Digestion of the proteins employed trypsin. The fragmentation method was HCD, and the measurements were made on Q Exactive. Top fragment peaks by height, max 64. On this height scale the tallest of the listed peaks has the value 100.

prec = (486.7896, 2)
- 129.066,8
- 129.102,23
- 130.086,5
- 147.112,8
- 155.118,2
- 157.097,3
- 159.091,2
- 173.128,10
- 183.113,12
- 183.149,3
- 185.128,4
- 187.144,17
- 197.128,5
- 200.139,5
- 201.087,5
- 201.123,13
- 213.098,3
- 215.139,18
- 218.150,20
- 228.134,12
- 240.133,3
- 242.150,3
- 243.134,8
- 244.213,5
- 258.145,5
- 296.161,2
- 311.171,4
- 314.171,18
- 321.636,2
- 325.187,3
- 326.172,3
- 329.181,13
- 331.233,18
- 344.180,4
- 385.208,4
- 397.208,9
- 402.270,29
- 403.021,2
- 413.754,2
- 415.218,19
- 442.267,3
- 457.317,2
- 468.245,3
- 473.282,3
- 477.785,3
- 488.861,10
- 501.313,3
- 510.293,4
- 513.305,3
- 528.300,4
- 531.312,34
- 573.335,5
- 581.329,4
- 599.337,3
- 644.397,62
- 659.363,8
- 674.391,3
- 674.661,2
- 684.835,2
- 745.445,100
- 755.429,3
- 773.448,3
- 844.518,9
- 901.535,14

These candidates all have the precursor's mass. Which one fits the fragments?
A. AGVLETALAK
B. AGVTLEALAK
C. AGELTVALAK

Candidate B: AGVTLEALAK. Match counts for b and y ions: 10 for A, 14 for B and 8 for C.

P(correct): 99%
Explained peaks: {"147.11": "y1", "218.15": "y2", "331.23": "y3", "402.27": "y4", "531.31": "y5", "644.40": "y6", "745.45": "y7", "844.52": "y8", "901.54": "y9", "129.07": "b2", "228.13": "b3", "329.18": "b4", "442.27": "b5", "755.43": "b8", "129.10": "y1-H2O", "130.09": "y1-NH3", "201.12": "y2-NH3", "513.31": "y5-H2O", "413.75": "y8-H2O^2", "311.17": "b4-H2O", "200.14": "a3", "477.79": "precursor-H2O^2", "157.10": "int GV", "185.13": "int AL", "187.14": "int TL-CO", "197.13": "int TL-H2O", "201.09": "int EA", "215.14": "int TL", "240.13": "int GVT-H2O", "243.13": "int LE", "258.15": "int GVT", "296.16": "int LEA-H2O", "314.17": "int LEA", "326.17": "int TLE-H2O", "344.18": "int TLE", "385.21": "int EALA", "415.22": "int TLEA"}